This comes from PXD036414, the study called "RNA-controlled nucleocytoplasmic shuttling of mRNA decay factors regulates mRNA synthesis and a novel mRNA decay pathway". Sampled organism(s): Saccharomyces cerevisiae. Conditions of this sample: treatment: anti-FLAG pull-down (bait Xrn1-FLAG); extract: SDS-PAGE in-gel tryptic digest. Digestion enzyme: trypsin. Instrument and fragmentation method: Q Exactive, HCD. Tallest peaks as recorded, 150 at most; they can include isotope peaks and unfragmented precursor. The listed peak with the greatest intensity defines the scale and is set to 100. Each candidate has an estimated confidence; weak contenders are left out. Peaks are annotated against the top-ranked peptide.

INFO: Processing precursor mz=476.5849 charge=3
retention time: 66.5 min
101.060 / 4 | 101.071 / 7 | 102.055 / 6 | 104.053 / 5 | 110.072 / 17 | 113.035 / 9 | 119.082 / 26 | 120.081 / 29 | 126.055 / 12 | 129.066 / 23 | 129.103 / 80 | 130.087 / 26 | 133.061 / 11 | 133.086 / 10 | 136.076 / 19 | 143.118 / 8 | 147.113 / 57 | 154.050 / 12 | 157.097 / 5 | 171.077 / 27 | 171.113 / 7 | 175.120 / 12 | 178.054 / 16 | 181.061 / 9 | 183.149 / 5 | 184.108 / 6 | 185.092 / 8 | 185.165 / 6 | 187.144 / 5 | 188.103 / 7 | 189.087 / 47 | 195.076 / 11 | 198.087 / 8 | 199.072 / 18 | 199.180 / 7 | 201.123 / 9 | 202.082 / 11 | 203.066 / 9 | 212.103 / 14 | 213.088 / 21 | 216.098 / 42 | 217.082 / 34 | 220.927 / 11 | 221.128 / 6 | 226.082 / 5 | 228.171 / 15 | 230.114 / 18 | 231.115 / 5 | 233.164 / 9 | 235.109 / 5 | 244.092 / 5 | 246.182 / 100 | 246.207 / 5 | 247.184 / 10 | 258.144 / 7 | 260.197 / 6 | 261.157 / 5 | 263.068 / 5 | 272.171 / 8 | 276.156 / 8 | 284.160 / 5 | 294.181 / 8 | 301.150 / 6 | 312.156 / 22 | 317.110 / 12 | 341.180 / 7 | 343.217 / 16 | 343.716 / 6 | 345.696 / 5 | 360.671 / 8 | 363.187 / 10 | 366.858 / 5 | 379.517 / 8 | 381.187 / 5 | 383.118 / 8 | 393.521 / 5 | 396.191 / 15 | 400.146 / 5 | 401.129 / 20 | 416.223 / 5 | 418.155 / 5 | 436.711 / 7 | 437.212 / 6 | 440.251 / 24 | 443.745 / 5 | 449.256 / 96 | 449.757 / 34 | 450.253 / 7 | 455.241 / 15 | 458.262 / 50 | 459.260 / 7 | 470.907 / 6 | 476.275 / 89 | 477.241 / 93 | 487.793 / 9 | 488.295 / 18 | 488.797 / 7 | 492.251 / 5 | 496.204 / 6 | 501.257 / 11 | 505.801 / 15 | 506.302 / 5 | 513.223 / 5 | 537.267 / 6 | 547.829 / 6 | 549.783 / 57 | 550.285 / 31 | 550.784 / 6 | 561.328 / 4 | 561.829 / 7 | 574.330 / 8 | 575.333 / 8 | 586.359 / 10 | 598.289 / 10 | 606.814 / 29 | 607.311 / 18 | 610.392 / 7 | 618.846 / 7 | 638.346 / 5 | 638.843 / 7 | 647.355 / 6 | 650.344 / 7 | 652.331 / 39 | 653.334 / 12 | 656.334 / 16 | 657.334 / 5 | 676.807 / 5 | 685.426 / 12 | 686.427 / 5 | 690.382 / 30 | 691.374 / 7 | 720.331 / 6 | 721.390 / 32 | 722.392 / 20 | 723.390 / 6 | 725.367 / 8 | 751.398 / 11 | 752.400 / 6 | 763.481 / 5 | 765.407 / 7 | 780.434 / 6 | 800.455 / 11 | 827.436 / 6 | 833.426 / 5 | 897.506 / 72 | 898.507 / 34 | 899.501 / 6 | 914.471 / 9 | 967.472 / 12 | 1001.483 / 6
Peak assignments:
147.113	y1 +K
246.182	y2 +V
458.262	y4 +PD
586.359	y5 +K
685.426	y6 +V
343.217	y6++
800.455	y7 +D
897.506	y8 +P
449.256	y8++
505.801	y9++ +I
216.098	b2 +TN
418.155	b4 +SD
129.103	y1-H2O
130.087	y1-NH3
228.171	y2-H2O
440.251	y4-H2O
198.087	b2-H2O
199.072	b2-NH3
400.146	b4-H2O
401.129	b4-NH3
188.103	a2
470.907	parent-NH3+++
312.156	internal PDV
317.110	internal NSD
341.180	internal KPD
652.331	internal PDVKPD
247.184	y2 iso1
343.716	y6++ iso1
449.757	y8++ iso1
506.302	y9++ iso1
653.334	internal PDVKPD iso1
686.427	y6 iso1
898.507	y8 iso1
Candidate peptides:
- TNSDIPDVKPDVK (prob. 0.99)
PTMs: none | Mass error: +1.7 ppm | Share of listed intensity explained: 39% | Cleavages seen: 9 of 12 | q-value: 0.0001 | Measured neutral mass: 1426.733 Da | Order taken from the database: T1-N2, S3-D4, P10-D11